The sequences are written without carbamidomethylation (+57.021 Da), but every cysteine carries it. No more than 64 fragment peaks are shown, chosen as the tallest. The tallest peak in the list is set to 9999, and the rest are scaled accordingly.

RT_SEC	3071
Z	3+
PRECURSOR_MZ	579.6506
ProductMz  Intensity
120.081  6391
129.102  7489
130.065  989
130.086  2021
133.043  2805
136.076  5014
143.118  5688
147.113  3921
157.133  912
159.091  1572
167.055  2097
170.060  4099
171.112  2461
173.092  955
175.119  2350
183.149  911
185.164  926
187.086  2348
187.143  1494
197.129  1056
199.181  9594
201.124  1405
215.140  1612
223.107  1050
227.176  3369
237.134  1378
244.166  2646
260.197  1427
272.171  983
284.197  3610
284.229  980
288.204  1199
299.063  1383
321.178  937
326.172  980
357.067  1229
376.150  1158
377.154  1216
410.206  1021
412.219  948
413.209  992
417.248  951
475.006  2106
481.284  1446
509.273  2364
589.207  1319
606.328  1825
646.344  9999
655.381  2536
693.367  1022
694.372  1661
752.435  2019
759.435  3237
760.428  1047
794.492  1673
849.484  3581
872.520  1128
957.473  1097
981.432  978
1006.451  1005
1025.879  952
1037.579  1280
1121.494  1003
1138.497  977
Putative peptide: LIEALCNEHGINLLK
Posterior probability: 99%
Chemical formula: C76H129N21O23S | Monoisotopic mass: 1735.9291 Da | Mass error: +0.5 ppm | Intensity explained: 27% | Cleavages seen: 7 of 14 | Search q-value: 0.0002 | Residues the ladder does not order: E3-C6, N7-E8, H9-I11
Ions assigned: y1-H2O+ (129.102) | y1-NH3+ (130.086) | imm(C(cam)) (133.043) | y1+ (147.113) | y3++ (187.143) | a2+ (199.181) | b2+ (227.176) | y4++ (244.166) | y2+ (260.197) | y7+ (794.492) | y9+ (1037.579)

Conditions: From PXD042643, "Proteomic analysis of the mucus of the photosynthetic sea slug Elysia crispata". The specimen is from Elysia crispata. Conditions of this sample: material: mucus; time: adult. Digestion of the proteins employed trypsin. Which instrument and fragmentation? Q Exactive and HCD.